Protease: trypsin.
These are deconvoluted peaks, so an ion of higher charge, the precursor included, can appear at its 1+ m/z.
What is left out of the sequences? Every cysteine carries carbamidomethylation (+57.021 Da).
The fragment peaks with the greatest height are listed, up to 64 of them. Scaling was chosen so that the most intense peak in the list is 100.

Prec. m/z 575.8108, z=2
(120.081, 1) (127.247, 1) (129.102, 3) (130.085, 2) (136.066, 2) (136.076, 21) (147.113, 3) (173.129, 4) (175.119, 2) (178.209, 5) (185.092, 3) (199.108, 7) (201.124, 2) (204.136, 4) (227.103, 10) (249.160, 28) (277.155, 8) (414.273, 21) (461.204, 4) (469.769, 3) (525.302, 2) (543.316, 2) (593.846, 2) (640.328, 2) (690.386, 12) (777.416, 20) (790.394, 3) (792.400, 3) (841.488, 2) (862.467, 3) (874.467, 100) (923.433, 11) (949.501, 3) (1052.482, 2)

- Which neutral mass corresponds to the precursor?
  1149.607 Da; that is (m/z − 1.00728) times 2.

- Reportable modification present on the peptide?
  None.

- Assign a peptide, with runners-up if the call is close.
  1. YLPSFEPLGK | 0.99

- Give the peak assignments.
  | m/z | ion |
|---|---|
| 120.081 | immonium F |
| 129.102 | y1-H2O |
| 130.085 | y1-NH3 |
| 136.076 | immonium Y |
| 147.113 | y1 |
| 185.092 | internal-PS |
| 199.108 | internal-EP-CO |
| 204.136 | y2 |
| 227.103 | internal-EP |
| 249.160 | a2 |
| 277.155 | b2 |
| 414.273 | y4 |
| 461.204 | internal-PSFE |
| 525.302 | y5-H2O |
| 543.316 | y5 |
| 690.386 | y6 |
| 777.416 | y7 |
| 874.467 | y8 |

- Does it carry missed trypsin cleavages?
  None.

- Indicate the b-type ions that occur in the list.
  b2.